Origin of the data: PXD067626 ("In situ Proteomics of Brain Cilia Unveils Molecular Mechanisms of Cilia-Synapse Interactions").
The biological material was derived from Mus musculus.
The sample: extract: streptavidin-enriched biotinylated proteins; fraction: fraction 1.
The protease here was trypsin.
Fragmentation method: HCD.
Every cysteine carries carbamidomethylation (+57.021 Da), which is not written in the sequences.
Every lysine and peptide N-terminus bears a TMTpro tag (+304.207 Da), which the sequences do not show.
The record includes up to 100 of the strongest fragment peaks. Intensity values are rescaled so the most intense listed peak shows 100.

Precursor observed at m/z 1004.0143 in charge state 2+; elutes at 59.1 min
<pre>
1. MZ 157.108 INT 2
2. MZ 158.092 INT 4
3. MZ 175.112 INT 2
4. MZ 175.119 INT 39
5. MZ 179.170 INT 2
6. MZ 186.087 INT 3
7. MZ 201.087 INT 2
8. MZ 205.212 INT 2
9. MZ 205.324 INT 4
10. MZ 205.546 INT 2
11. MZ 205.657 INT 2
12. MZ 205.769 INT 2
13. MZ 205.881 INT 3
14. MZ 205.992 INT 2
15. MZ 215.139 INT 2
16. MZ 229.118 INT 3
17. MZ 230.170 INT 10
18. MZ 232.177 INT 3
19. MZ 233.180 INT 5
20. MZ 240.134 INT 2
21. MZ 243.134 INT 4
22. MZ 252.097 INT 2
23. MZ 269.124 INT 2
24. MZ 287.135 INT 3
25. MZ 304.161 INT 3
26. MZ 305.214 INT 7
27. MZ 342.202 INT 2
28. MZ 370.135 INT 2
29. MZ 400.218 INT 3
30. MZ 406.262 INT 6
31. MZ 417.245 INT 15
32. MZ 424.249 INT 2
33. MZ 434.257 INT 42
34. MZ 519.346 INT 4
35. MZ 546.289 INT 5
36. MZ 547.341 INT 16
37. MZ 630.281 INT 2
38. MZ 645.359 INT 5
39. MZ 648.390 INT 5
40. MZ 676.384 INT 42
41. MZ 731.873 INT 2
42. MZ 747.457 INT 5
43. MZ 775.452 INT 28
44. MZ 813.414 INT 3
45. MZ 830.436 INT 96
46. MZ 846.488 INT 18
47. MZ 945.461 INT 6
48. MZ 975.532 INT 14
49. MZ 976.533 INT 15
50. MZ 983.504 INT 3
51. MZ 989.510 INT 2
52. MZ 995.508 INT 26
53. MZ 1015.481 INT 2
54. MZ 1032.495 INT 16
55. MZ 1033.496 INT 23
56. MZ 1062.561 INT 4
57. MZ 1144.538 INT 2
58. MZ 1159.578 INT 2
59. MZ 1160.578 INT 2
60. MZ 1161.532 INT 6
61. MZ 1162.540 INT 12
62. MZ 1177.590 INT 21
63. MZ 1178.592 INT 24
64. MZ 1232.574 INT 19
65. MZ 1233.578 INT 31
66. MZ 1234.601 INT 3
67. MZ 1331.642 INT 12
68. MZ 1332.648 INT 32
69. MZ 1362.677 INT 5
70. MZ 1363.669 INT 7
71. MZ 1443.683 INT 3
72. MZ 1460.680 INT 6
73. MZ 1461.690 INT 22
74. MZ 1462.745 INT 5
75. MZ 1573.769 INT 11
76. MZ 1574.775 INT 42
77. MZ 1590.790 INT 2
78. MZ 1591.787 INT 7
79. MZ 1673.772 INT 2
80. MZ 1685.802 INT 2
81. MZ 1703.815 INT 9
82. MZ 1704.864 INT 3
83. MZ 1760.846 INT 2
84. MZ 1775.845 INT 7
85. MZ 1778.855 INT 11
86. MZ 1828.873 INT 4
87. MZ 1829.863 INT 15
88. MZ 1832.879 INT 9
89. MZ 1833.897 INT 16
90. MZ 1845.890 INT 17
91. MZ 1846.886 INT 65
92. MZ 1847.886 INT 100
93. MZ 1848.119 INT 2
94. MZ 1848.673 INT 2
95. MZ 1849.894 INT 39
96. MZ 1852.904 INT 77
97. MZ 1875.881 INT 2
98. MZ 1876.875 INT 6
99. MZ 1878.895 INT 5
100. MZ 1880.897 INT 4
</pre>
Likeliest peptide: ELEVAESDGQVELER (prob. 99%)
Matched intensity: 47%
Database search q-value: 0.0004
From protein: Hsp90 co-chaperone Cdc37 (Cdc37, Q61081)
Position in protein: 70-84
Organism: Mus musculus
Peak labels: y1-H2O at 157.108, y1-NH3 at 158.092, y1 at 175.119, int. GQ at 186.087, int. AE at 201.087, int. LE-CO at 215.139, int. EV at 229.118, int. LE at 243.134, y2-NH3 at 287.135, y2 at 304.161, cleaved tag at 305.214, int. LEV at 342.202, y3-NH3 at 400.218, a1 at 406.262, y3 at 417.245, b1 at 434.257, a2 at 519.346, y4 at 546.289, b2 at 547.341, y5 at 645.359, a3 at 648.390, b3 at 676.384, a4 at 747.457, b4 at 775.452, y7-NH3 at 813.414, y7 at 830.436, b5 at 846.488, y8 at 945.461, b6 at 975.532, b6+i at 976.533, p-NH3(2+) at 995.508, y9 at 1032.495, b7 at 1062.561, b8-H2O at 1159.578, b8-H2O+i at 1160.578, y10 at 1161.532, b8 at 1177.590, b8+i at 1178.592, y11 at 1232.574, b9 at 1234.601, y12 at 1331.642, b10 at 1362.677, b10+i at 1363.669, y13 at 1460.680, y14 at 1573.769, b12 at 1590.790